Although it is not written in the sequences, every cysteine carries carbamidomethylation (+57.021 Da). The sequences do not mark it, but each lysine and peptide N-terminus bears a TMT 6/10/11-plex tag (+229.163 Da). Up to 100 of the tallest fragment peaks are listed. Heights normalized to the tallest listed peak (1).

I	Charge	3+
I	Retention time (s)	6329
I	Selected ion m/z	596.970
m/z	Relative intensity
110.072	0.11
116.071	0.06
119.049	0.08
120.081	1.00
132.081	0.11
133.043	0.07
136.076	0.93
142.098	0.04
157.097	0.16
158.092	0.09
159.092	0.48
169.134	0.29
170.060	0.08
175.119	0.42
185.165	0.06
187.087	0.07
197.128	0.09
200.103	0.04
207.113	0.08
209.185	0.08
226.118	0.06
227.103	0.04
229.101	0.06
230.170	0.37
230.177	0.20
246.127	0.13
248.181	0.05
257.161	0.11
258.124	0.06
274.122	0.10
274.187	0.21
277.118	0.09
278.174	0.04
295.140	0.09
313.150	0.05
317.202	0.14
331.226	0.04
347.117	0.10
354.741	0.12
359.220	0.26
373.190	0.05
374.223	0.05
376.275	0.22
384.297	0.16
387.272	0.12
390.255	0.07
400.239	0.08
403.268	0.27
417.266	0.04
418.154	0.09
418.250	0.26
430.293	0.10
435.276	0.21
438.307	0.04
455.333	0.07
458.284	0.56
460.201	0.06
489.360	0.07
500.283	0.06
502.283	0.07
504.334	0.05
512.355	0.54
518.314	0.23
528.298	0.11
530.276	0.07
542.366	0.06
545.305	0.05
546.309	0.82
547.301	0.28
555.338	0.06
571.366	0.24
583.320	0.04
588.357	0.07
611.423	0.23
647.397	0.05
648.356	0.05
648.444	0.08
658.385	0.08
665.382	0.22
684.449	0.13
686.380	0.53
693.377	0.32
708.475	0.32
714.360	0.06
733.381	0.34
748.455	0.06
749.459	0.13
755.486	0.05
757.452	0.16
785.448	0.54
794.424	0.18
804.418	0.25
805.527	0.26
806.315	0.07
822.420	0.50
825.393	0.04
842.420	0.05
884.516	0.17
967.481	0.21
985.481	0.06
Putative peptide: STQFEYAWCLVR
Conf.: secure, 99%
PTMs: only the fixed ones; Theoretical neutral mass: 1787.8868 Da; Share of listed intensity explained: 50%; Protein's organism: Homo sapiens; Measured neutral mass: 1787.888 Da; Residues whose order the peaks leave open: none
What each peak is:
120.081  imm. F
133.043  imm. C(cam)
136.076  imm. Y
158.092  y1-NH3
159.092  imm. W
175.119  y1
230.170  intact tag
246.127  int(CL-CO)
257.161  y2-NH3
258.124  int(AW)
274.122  int(CL)
274.187  y2
277.118  int(FE)
317.202  b1
347.117  int(WC)
373.190  int(CLV)
387.272  y3
390.255  a2
400.239  b2-H2O
418.154  int(AWC)
418.250  b2
460.201  int(WCL)
518.314  a3
528.298  b3-H2O
530.276  y4-NH3
546.309  b3
547.301  y4
665.382  a4
693.377  b4
733.381  y5
794.424  a5
804.418  y6
822.420  b5
967.481  y7
985.481  b6

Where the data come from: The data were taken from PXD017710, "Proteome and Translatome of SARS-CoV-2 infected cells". Organism(s): Homo sapiens. Sample conditions: run type: fraction series; material: cells; fraction: 6. Proteolysis: trypsin. Spectra were acquired by HCD fragmentation; the instrument was Q Exactive HF.